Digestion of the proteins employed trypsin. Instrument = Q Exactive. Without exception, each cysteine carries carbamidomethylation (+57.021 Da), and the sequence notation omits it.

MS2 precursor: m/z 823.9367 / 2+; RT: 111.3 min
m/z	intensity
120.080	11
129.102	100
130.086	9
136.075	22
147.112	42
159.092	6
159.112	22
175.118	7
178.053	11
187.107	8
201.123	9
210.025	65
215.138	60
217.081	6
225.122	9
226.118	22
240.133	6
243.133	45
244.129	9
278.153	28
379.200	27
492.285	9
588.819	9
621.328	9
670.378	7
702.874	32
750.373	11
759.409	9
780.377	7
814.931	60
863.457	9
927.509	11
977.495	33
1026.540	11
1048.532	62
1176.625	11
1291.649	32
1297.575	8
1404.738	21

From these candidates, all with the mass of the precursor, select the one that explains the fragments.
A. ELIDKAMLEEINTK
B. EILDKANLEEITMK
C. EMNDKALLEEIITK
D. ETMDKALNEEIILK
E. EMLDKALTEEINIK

B, which is EILDKANLEEITMK. Matched b and y ions: 11 for A, 18 for B, 2 for C, 2 for D and 2 for E.

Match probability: 99%
Peak assignments: y1-H2O (129.102), y9 (1048.532), a2 (215.138), parent-H2O^2+ (814.931), b2 (243.133), y1 (147.112), y8 (977.495), y12^2+ (702.874), y11 (1291.649), y2 (278.153), y3 (379.200), y12 (1404.738), y6 (750.373), y10 (1176.625), b9 (1026.540), y10^2+ (588.819), internal DK (244.129), y13^2+ (759.409), y5 (621.328), y7 (863.457), b2-H2O (225.122), y1-NH3 (130.086), y4 (492.285), b6 (670.378)